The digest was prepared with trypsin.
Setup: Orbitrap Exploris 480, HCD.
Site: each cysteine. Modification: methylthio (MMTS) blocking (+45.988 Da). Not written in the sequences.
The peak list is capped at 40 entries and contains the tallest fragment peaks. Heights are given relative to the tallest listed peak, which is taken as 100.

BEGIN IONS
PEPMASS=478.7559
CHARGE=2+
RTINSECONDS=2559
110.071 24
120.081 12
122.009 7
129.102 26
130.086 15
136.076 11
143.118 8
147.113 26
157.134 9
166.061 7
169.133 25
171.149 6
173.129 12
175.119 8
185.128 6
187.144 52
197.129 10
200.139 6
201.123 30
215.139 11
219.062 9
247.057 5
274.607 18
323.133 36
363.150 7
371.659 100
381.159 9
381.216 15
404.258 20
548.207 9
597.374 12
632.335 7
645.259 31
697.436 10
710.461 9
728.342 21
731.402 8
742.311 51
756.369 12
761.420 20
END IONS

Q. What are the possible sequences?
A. CPLHTVLK
Confidence: 0.99
Could also be: none

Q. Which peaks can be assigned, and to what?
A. 110.07 -> imm. H, 122.01 -> a1, 129.10 -> y1-H2O, 130.09 -> y1-NH3, 147.11 -> y1, 219.06 -> a2, 247.06 -> b2, 404.26 -> y7++, 597.37 -> y5, 710.46 -> y6

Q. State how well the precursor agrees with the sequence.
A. The computed m/z is 478.7564; the error is therefore -1.1 ppm.